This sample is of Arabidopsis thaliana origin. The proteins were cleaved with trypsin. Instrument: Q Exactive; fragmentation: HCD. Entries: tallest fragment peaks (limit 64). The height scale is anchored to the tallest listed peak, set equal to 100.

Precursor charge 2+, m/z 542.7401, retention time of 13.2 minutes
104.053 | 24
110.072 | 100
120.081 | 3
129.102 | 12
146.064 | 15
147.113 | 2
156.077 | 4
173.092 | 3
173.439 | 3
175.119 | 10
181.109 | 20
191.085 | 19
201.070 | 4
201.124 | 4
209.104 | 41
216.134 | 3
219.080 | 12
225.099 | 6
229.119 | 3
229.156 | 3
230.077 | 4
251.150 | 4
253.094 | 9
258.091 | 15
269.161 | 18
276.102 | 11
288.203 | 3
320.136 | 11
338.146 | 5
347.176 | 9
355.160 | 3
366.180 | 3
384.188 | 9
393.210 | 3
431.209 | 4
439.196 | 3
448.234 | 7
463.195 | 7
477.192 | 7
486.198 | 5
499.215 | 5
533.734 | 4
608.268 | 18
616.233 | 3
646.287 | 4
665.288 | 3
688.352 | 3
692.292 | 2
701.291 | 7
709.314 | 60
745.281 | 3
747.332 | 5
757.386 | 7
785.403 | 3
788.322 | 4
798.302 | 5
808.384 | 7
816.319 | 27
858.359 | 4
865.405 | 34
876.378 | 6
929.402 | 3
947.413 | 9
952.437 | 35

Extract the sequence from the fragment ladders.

The precursor sits at m/z 542.7401 with charge 2+, so the neutral mass is 1083.466 Da.

y series, reading in from the C-terminus, initial value water plus a proton (19.018):
y2 269.161: +250.143 = a gap that may be H + L/I (this step gives no order)
y3 384.188: +115.027 = D
y4 499.215: +115.027 = D
y5 646.287: +147.072 = F
y6 747.332: +101.045 = T
y7 876.378: +129.046 = E
y8 947.413: +71.035 = A
Gap between the last y ion and the whole peptide (MH+): 137.06 = H

In the b series, reading runs from the N-terminus and begins at a proton (1.007):
b2 209.104: +208.097 = a gap that may be A + H (this step gives no order)
b3 338.146: +129.042 = E
b4 439.196: +101.050 = T
b6 701.291: +262.095 = a gap that may be D + F, or M + M (this step gives no order)
b7 816.319: +115.028 = D
Last b ion to MH+ minus water: 250.14 = a gap that may be H + L/I (this step gives no order)

What the steps support is HAETFDD{250.143}; they leave the rest open.

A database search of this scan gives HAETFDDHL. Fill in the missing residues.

HL accounts for the 250.143 gap (calc. 250.143).
Peptide mass: 1083.462 Da (calculated).

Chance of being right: 99%
Peaks accounted for: Imm-H = 110.072, Imm-F = 120.081, a2 = 181.109, b2 = 209.104, DH-CO internal = 225.099, y2-H2O = 251.150, DH internal = 253.094, y2 = 269.161, b3-H2O = 320.136, b3 = 338.146, y3-H2O = 366.180, y3 = 384.188, b4 = 439.196, b8^2+ = 477.192, y4 = 499.215, parent-H2O^2+ = 533.734, y5 = 646.287, b6 = 701.291, y6 = 747.332, a7 = 788.322, b7-H2O = 798.302, b7 = 816.319, y7-H2O = 858.359, y7 = 876.378, y8-H2O = 929.402, y8 = 947.413